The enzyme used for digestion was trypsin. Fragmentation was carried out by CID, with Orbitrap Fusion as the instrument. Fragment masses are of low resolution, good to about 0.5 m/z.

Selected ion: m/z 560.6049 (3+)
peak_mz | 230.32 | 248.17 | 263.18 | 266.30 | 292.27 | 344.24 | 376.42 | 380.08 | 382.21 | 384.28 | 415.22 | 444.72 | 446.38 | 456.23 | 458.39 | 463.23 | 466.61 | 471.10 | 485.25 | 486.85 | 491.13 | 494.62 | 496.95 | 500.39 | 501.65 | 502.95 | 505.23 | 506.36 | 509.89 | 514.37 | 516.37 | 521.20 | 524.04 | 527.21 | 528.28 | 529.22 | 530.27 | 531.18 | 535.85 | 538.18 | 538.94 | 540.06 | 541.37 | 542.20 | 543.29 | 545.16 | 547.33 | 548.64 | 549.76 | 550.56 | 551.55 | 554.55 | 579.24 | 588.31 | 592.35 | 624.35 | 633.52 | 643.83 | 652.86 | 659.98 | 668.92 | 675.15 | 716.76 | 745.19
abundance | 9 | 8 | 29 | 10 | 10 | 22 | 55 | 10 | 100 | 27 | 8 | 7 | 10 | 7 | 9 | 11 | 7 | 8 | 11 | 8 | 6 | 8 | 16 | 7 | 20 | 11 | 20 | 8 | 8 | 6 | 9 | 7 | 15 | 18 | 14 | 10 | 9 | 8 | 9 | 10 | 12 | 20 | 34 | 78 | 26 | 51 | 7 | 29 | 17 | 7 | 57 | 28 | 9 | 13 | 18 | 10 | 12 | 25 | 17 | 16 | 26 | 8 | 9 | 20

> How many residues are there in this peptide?
The peptide has 12 residues.

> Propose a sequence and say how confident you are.
[+42.0106]-MK[+42.0106]AQGETEESEK[+229.1629] (confidence 95%)

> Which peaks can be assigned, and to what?
344.24	b2
376.42	y1
415.22	b3
505.23	y2
506.36	y2 M+1
545.16	b9 2+
588.31	b10 2+
592.35	y3
633.52	y9 2+
652.86	b11 2+
668.92	y10 2+